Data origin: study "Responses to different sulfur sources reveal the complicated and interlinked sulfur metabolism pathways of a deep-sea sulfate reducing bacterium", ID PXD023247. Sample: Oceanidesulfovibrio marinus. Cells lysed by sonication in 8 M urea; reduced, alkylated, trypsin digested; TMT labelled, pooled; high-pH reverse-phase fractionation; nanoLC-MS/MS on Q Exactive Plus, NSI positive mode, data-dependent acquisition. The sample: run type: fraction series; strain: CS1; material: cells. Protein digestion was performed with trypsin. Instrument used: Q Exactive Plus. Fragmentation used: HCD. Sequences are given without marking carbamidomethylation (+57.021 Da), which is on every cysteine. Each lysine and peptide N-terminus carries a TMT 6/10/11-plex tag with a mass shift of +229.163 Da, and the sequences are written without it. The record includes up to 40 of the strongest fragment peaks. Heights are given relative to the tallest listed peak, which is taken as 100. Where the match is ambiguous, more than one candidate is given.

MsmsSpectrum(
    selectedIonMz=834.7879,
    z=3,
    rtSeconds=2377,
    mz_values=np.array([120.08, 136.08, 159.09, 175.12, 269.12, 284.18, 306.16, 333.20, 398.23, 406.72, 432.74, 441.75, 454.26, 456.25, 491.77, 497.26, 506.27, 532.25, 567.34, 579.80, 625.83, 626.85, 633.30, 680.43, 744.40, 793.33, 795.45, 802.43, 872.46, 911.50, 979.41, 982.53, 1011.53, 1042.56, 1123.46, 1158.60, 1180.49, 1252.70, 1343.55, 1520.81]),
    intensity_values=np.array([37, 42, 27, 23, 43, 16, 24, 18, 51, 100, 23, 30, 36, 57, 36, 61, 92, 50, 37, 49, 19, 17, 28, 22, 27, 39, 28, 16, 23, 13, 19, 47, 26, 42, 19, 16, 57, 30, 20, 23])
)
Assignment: HQGLM[Oxidation]VAPGNPLGIQGVNDLAR (strong)
Modifications: oxidation on M5 | Monoisotopic mass: 2501.3376 Da | Error: +1.7 ppm | Share of listed intensity explained: 37% | Order taken from the database: H1-L4, P8-N10, P11-L12, G13-I14, G16-A21
Annotation:
ion	m/z
y1	175.12
PGN internal	269.12
b4++	333.20
b5++	406.72
b6++	456.25
b7++	491.77
b10++	625.83
y12++	626.85
y7	744.40
y8	872.46
b6	911.50
b7	982.53
y10	1042.56
y12	1252.70
y15	1520.81
Probably mixed in: SHIIDSEFYGGSWCTPEMR (3+, m/z 834.39): y2 306.16, b2 454.26, y4 532.25, b3 567.34, y5 633.30, b4 680.43, y6 793.33, b5 795.45, y7 979.41, b7 1011.53, y9 1123.46, b8 1158.60, y10 1180.49, y11 1343.55